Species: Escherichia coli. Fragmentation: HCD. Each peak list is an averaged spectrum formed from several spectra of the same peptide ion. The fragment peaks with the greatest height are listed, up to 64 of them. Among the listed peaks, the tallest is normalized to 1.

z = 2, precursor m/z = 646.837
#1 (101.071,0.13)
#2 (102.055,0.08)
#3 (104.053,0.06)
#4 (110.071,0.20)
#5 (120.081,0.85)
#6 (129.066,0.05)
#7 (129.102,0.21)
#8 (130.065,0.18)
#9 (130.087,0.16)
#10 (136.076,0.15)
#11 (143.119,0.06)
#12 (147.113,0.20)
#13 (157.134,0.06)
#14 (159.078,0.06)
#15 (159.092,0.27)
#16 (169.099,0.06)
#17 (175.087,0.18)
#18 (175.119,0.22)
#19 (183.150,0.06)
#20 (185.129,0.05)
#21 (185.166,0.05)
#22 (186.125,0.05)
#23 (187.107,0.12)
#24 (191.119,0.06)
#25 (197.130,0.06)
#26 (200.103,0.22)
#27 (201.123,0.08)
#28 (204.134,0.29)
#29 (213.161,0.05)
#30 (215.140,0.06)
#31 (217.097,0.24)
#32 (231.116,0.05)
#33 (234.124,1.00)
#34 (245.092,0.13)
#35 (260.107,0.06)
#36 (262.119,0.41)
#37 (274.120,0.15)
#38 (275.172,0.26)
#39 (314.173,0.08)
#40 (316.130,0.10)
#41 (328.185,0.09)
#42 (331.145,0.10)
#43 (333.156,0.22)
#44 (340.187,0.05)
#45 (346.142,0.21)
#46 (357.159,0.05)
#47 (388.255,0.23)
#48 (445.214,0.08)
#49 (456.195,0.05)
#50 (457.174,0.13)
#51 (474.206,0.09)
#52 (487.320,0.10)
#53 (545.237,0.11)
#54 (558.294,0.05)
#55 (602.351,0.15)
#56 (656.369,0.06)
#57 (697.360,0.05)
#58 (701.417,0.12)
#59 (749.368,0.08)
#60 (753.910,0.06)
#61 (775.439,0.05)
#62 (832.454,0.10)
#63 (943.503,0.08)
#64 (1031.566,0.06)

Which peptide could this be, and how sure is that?
* NFAQMVDVLAGK, probability 0.99

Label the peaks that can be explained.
[(101.071, "imm Q"), (104.053, "imm M"), (120.081, "imm F"), (129.066, "int(AG)"), (129.102, "y_1-H2O+"), (130.087, "y_1-NH3+"), (147.113, "y_1+"), (157.134, "int(LA-CO)"), (185.129, "int(LA)"), (185.166, "int(VL-CO)"), (186.125, "y_2-H2O+"), (187.107, "y_2-NH3+"), (200.103, "int(AQ)"), (204.134, "y_2+"), (213.161, "int(VL)"), (231.116, "int(MV)"), (234.124, "a_2+"), (245.092, "b_2-NH3+"), (260.107, "int(QM)"), (262.119, "b_2+"), (275.172, "y_3+"), (314.173, "int(VDV)"), (316.130, "b_3-NH3+"), (328.185, "int(DVL)"), (331.145, "int(AQM)"), (333.156, "b_3+"), (346.142, "int(MVD)"), (388.255, "y_4+"), (445.214, "int(MVDV)"), (474.206, "int(QMVD)"), (487.320, "y_5+"), (602.351, "y_6+"), (701.417, "y_7+"), (832.454, "y_8+"), (1031.566, "y_10+")]